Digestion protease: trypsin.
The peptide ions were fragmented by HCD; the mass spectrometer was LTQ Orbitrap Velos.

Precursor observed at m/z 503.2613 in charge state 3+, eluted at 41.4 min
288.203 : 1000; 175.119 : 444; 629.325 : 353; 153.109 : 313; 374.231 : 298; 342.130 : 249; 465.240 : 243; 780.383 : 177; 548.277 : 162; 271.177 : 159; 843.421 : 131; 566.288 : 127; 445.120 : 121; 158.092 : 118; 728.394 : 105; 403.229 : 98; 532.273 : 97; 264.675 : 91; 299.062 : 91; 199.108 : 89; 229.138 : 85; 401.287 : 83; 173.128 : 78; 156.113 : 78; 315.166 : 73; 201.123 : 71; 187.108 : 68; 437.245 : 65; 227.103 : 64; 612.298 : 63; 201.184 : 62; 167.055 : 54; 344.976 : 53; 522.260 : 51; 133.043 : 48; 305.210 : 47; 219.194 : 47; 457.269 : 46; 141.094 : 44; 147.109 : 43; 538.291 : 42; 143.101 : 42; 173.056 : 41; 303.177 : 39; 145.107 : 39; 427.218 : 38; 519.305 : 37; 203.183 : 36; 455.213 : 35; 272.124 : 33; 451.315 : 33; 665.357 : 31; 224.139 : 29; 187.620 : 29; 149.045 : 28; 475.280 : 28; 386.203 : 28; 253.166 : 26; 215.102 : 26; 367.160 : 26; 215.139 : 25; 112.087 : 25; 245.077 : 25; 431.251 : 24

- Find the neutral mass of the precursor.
  The calculation (m/z − 1.00728) × 3 returns 1506.762 Da.

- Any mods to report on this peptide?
  Affirmative: an iTRAQ 8-plex tag on the N-terminus and carbamidomethylation on C1.

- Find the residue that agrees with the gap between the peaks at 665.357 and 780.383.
  Taking the difference yields 115.026, in agreement with aspartate (D), residue mass 115.027.

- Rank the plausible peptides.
  (itraq8)-C(cam)TVDVPEDLR
Confidence: confident
Alternatives: none found

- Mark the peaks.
  175.119 is y1, 288.203 is y2, 403.229 is y3, 532.273 is y4, 629.325 is y5, 315.166 is y5^2+, 728.394 is y6, 843.421 is y7, 465.240 is b1, 566.288 is b2, 665.357 is b3, 780.383 is b4, 158.092 is y1-NH3, 271.177 is y2-NH3, 386.203 is y3-NH3, 612.298 is y5-NH3, 548.277 is b2-H2O, 437.245 is a1, 538.291 is a2, 173.128 is internal TV-CO, 187.108 is internal VD-CO, 199.108 is internal PE-CO, 201.123 is internal TV, 215.102 is internal VD, 227.103 is internal PE, 245.077 is internal ED, 342.130 is internal PED, 455.213 is internal PEDL, 112.087 is Imm-R-NH3, 133.043 is Imm-C(cam), 305.210 is intact tag

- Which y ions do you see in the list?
  y1, y2, y3, y4, y5, y6 and y7.